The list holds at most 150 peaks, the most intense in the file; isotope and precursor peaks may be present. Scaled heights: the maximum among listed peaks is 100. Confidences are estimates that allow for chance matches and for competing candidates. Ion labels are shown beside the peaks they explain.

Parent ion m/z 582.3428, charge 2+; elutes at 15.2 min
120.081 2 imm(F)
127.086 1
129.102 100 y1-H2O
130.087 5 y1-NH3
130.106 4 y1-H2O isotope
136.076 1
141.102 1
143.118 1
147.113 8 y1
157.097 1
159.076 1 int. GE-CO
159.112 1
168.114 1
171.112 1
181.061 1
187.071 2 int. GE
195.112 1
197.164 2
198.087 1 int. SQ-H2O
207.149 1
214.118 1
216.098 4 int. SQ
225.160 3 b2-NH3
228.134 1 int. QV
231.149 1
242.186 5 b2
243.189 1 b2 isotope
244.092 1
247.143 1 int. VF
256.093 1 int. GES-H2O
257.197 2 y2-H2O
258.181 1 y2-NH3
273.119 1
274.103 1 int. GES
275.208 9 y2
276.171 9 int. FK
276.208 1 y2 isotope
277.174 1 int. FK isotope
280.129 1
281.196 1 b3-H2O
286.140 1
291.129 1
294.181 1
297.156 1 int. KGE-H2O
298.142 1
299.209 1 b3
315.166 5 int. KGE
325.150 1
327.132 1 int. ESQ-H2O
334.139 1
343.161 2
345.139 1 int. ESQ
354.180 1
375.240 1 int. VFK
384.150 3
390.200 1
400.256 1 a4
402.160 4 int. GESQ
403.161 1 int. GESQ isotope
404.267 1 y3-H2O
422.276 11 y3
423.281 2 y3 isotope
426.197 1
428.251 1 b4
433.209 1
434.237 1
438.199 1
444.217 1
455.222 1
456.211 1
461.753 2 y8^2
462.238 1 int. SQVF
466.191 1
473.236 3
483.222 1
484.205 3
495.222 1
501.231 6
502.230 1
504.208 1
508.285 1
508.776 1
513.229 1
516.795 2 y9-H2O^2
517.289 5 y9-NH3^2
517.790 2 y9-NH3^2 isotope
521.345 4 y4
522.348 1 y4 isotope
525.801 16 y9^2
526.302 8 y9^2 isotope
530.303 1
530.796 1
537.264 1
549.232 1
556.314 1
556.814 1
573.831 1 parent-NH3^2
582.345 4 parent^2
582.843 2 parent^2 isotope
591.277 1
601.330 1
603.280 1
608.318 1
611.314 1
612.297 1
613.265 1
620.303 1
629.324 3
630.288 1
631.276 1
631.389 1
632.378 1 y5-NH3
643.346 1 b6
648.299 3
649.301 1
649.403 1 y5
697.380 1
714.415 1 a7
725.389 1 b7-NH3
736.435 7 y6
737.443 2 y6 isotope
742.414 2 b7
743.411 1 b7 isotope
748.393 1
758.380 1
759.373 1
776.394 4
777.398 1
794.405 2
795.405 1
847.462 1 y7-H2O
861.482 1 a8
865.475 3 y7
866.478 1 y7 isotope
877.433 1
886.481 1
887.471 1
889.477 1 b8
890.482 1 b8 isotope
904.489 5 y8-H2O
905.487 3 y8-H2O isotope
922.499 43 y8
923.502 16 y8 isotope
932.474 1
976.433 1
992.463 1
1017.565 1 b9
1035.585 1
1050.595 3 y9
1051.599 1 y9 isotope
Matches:
- LKGESQVFKK	confident, 99%
Modifications: none; Error: +0.0 ppm; Explained intensity: 80%; Cleavages seen: 9 of 9; Precursor neutral mass: 1162.671 Da

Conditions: Experimental condition: run type: standard. Precursors were fragmented using HCD. These are synthetic peptides, not a digest.